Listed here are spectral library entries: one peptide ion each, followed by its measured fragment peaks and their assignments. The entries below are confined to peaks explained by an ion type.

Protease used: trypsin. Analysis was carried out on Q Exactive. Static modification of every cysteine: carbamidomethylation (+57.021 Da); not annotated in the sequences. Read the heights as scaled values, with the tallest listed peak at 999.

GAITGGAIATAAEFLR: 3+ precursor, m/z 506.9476
	120.081 / 158 F immonium
	159.077 / 97 TG internal
	175.117 / 388 y1
	216.098 / 280 TGG internal
	242.149 / 162 b3
	271.176 / 177 y2-NH3
	287.135 / 272 TGGA internal
	343.198 / 113 b4
	372.224 / 123 a5
	382.208 / 86 b5-H2O
	400.218 / 166 b5
	418.244 / 108 y3-NH3
	435.271 / 358 y3
	510.268 / 149 b7-H2O
	528.278 / 158 b7
	564.314 / 462 y4
	623.351 / 106 b8-H2O
	635.351 / 999 y5
	706.388 / 696 y6
	807.435 / 873 y7
	860.463 / 501 y8-H2O
	878.473 / 843 y8
	973.545 / 136 y9-H2O
	991.553 / 147 y9
Certainty: 99%

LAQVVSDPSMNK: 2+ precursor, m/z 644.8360
	101.071 / 429 Q immonium
	104.053 / 39 M immonium
	147.112 / 63 y1
	157.133 / 155 a2
	185.128 / 181 b2
	228.134 / 115 QV internal
	244.129 / 34 y2-NH3
	261.155 / 130 y2
	298.122 / 43 PSM-H2O internal
	299.171 / 72 AQV internal
	313.187 / 442 b3
	316.131 / 44 PSM internal
	384.259 / 51 a4
	392.195 / 74 y3
	412.255 / 113 b4
	430.174 / 76 PSMN internal
	431.156 / 38 DPSM internal
	479.228 / 45 y4
	558.270 / 62 y5-H2O
	559.253 / 80 y5-NH3
	576.281 / 999 y5
	691.307 / 85 y6
	778.340 / 298 y7
	877.407 / 368 y8
	976.477 / 173 y9
	1086.525 / 117 y10-H2O
	1087.511 / 34 y10-NH3
Certainty: 90%